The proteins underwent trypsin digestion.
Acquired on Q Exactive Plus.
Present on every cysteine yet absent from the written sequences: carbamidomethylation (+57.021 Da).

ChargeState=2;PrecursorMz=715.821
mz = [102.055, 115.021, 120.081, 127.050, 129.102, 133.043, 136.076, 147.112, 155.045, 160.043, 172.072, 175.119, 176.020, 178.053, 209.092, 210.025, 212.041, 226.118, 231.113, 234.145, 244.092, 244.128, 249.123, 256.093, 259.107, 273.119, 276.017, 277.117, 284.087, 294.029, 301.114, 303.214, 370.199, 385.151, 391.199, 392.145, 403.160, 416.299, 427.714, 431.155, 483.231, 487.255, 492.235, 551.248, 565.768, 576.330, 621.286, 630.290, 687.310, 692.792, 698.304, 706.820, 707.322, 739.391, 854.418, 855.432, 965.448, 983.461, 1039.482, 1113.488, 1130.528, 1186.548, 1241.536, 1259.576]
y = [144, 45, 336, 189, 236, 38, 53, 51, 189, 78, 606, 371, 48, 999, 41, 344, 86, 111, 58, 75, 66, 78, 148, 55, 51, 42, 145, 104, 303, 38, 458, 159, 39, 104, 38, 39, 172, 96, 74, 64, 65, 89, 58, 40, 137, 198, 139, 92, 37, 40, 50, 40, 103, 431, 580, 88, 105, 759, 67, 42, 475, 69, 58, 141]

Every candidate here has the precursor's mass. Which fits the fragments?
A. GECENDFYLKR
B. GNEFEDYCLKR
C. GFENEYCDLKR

B. Matching b and y ions: 4 for A, 17 for B and 8 for C.

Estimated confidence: 99%
Explained peaks: {"175.119": "y1 +R", "303.214": "y2 +K", "416.299": "y3 +L", "576.330": "y4 +C", "739.391": "y5 +Y", "370.199": "y5++", "854.418": "y6 +D", "427.714": "y6++", "983.461": "y7 +E", "492.235": "y7++", "1130.528": "y8 +F", "565.768": "y8++", "1259.576": "y9 +E", "630.290": "y9++", "687.310": "y10++ +N", "172.072": "b2 +GN", "301.114": "b3 +E", "965.448": "y7-H2O", "483.231": "y7-H2O++", "621.286": "y9-H2O++", "155.045": "b2-NH3", "284.087": "b3-NH3", "431.155": "b4-NH3", "273.119": "a3", "706.820": "parent-H2O++", "244.092": "internal NE", "249.123": "internal EF-CO", "259.107": "internal EF-H2O", "277.117": "internal EF", "392.145": "internal FED", "102.055": "immonium E", "120.081": "immonium F", "133.043": "immonium C(cam)", "136.076": "immonium Y"}